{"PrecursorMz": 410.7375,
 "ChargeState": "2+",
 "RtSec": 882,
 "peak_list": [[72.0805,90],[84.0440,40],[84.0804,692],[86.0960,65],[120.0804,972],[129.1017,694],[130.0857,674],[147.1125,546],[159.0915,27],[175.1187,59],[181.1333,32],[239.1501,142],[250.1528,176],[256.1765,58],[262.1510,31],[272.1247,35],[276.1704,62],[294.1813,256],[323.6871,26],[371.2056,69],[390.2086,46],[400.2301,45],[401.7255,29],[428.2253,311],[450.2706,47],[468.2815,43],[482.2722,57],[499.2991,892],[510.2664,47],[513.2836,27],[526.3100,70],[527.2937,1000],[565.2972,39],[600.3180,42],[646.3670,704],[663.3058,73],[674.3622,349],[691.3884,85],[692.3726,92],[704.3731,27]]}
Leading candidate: VRDGVFK
P(correct): 0.99
Mods: none; Theoretical neutral mass: 819.4603 Da; Bonds covered: 5 of 6; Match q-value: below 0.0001; Neutral mass: 819.460 Da
Ion assignments: 72.0805 (imm(V)), 84.0804 (imm(K-NH3)), 120.0804 (imm(F)), 129.1017 (y1-H2O), 130.0857 (y1-NH3), 147.1125 (y1), 239.1501 (b2-NH3), 256.1765 (b2), 272.1247 (internal DGV), 276.1704 (y2-H2O), 294.1813 (y2), 371.2056 (b3), 400.2301 (a4), 428.2253 (b4), 450.2706 (y4), 499.2991 (a5), 510.2664 (b5-NH3), 527.2937 (b5), 565.2972 (y5), 646.3670 (a6), 674.3622 (b6), 704.3731 (y6-NH3)

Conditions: Sample source (organism): Lathyrus oleraceus. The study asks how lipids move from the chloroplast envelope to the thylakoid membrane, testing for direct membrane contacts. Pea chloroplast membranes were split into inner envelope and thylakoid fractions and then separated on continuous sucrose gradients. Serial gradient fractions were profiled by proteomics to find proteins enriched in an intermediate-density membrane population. Sample details: material: chloroplast membrane fraction; extract: sucrose gradient membrane fraction, in-gel tryptic digest. Protein cleavage by trypsin. The peptides were measured on Orbitrap Eclipse.